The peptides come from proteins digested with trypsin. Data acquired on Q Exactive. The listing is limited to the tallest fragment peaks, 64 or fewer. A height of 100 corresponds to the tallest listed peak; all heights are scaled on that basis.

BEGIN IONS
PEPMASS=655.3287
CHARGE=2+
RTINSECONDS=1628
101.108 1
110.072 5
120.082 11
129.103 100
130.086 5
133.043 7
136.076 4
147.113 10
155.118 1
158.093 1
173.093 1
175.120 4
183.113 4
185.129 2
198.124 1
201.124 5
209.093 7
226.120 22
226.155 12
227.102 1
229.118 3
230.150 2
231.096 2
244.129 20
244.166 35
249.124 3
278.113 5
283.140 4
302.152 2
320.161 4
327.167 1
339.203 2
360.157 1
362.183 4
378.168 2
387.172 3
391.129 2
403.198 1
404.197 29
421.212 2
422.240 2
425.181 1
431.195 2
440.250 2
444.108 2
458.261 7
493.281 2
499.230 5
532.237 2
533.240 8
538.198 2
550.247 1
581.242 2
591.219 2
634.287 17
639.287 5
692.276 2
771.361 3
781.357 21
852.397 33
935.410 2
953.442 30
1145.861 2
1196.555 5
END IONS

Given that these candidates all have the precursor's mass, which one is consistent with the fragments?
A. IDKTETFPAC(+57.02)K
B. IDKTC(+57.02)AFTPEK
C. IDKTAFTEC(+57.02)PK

C, IDKTAFTEC(+57.02)PK. In terms of matched b and y ions, the counts are 7 for A, 6 for B and 11 for C.

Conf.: 0.99
Peaks accounted for: 147.113 (y1); 244.166 (y2); 404.197 (y3); 533.240 (y4); 634.287 (y5); 781.357 (y6); 852.397 (y7); 953.442 (y8); 1196.555 (y10); 229.118 (b2); 458.261 (b4); 129.103 (y1-H2O); 130.086 (y1-NH3); 226.155 (y2-H2O); 387.172 (y3-NH3); 339.203 (b3-H2O); 440.250 (b4-H2O); 201.124 (a2); 173.093 (internal TA); 230.150 (internal KT); 231.096 (internal TE); 244.129 (internal DK); 249.124 (internal FT); 302.152 (internal TAF-H2O); 320.161 (internal TAF); 360.157 (internal FTE-H2O); 378.168 (internal FTE); 391.129 (internal TEC(+57.02)); 421.212 (internal TAFT); 538.198 (internal FTEC(+57.02)); 101.108 (imm. K); 120.082 (imm. F); 133.043 (imm. C(cam))